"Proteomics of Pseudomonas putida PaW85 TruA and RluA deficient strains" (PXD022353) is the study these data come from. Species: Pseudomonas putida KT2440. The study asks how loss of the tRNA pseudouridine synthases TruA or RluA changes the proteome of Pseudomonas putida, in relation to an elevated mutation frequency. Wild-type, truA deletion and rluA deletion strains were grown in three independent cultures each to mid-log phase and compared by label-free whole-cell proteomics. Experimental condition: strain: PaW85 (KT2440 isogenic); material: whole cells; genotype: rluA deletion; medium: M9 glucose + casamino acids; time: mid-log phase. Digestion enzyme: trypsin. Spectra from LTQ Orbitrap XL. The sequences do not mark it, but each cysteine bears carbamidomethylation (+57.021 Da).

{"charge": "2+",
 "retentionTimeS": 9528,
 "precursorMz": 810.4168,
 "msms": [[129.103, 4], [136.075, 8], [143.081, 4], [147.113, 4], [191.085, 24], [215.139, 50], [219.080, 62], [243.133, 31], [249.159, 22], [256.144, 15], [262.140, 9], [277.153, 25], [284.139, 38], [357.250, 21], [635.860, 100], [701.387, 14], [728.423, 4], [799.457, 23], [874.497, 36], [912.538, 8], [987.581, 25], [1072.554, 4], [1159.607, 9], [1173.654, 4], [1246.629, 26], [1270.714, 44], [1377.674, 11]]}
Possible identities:
1. SMMPWISANKIVDK, probability 0.99
Mods: none
Elemental formula: C72H118N18O20S2
Calculated mass: 1618.8211 Da
Error: -1.3 ppm
Protein match: Ketol-acid reductoisomerase (NADP(+)) (ilvC, Q88DZ0)
Protein positions: 322-335
Residues the ladder does not order: S1-M2, S7-V12
Peak assignments: 129.103: y1-H2O, 147.113: y1, 191.085: a2, 219.080: b2, 256.144: int PW-CO, 262.140: y2, 284.139: int PW, 635.860: y11++, 701.387: y12++, 874.497: y8, 987.581: y9, 1173.654: y10, 1270.714: y11